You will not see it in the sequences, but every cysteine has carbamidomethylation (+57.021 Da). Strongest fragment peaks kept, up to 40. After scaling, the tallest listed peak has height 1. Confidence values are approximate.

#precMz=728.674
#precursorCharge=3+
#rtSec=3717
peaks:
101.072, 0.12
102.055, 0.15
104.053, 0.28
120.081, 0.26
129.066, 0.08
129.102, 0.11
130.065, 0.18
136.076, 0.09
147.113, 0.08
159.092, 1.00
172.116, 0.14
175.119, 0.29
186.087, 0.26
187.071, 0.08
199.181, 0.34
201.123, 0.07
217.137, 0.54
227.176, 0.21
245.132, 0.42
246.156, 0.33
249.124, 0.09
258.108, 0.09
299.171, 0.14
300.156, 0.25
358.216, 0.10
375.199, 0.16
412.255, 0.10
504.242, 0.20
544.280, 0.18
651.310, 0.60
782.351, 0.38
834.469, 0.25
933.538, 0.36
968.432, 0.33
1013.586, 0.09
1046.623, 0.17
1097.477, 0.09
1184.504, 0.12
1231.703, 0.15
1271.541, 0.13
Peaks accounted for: [(101.072, "imm Q"), (102.055, "imm E"), (104.053, "imm M"), (120.081, "imm F"), (159.092, "imm W"), (175.119, "y1"), (186.087, "internal-GQ"), (187.071, "internal-AD"), (217.137, "a2"), (245.132, "b2"), (246.156, "y2"), (299.171, "internal-IGQ"), (300.156, "internal-IAD"), (358.216, "b3"), (375.199, "y3"), (504.242, "y4"), (544.280, "b5"), (651.310, "y5"), (782.351, "y6"), (968.432, "y7"), (1097.477, "y8"), (1184.504, "y9"), (1271.541, "y10")]
First choice: MLIADIGQASSEWMFEEAR [firm]
Share of listed intensity explained: 71%; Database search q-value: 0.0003; Measured neutral mass: 2183.000 Da; Order not fixed by the main ion series: M1-L2, A4-D5, I6-A9
Looks chimeric with: LIGQIVSSITASLR [z=2] - b2 227.176, b4 412.255, y8 834.469, y9 933.538, y10 1046.623, y12 1231.703

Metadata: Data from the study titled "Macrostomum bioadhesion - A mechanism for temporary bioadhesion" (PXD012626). The material is from Macrostomum lignano. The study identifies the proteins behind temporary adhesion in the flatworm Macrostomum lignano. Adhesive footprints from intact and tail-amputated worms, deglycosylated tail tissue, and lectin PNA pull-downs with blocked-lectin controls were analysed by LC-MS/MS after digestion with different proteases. The enzyme used for digestion was trypsin. The instrument in this experiment was Q Exactive; ions were fragmented by HCD.